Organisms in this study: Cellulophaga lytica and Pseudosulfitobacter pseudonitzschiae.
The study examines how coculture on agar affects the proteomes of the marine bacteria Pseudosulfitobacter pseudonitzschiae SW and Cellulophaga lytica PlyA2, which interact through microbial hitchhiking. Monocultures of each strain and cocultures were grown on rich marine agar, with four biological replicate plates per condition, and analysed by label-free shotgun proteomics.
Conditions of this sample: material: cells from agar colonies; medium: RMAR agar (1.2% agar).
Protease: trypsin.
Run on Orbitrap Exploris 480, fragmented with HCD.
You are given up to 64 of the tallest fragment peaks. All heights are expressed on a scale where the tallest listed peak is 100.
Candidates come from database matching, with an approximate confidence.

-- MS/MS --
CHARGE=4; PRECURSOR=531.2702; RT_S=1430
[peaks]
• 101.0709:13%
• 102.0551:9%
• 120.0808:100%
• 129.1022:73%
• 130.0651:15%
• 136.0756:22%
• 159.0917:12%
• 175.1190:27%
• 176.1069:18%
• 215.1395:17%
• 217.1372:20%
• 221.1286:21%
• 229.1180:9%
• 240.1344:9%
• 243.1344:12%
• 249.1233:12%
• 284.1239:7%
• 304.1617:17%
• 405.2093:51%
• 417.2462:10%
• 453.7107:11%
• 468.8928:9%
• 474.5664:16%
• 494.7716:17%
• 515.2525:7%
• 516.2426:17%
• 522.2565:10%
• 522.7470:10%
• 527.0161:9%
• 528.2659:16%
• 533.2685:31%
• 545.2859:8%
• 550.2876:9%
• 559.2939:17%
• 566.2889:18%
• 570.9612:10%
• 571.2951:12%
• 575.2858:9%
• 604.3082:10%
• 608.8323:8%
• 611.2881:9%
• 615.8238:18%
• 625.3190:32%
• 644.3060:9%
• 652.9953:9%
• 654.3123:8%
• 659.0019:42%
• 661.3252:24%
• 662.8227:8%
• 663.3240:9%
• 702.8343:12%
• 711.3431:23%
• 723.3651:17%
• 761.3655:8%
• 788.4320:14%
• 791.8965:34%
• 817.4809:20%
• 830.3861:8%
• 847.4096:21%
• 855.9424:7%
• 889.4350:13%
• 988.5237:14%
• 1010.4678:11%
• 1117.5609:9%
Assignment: FTYKHNDVESLEKNLER, 99%
PTMs: none; Calculated monoisotopic mass: 2121.0491 Da; Precursor error: +1.2 ppm; Backbone bonds with an ion: 12 of 16; From protein: 8-amino-7-oxononanoate synthase (Celly_2722, F0RAH6); Protein positions: 154-170; Species: Cellulophaga lytica; Residues the ladder does not order: N6-D7, S10-L11, E12-N14
Assigned peaks:
| m/z | ion |
|---|---|
| 175.1190 | y1 |
| 304.1617 | y2 |
| 417.2462 | y3 |
| 788.4320 | y6 |
| 494.7716 | y8++ |
| 559.2939 | y9++ |
| 608.8323 | y10++ |
| 723.3651 | y12++ |
| 791.8965 | y13++ |
| 528.2659 | y13+++ |
| 855.9424 | y14++ |
| 570.9612 | y14+++ |
| 625.3190 | y15+++ |
| 659.0019 | y16+++ |
| 249.1233 | b2 |
| 453.7107 | b7++ |
| 550.2876 | y9-H2O++ |
| 221.1286 | a2 |
| 527.0161 | p-NH3++++ |
| 215.1395 | internal LE-CO |
| 229.1180 | internal VE |
| 243.1344 | internal LE |
| 102.0551 | imm(E) |
| 120.0808 | imm(F) |
| 136.0756 | imm(Y) |
| 571.2951 | y14+++ iso1 |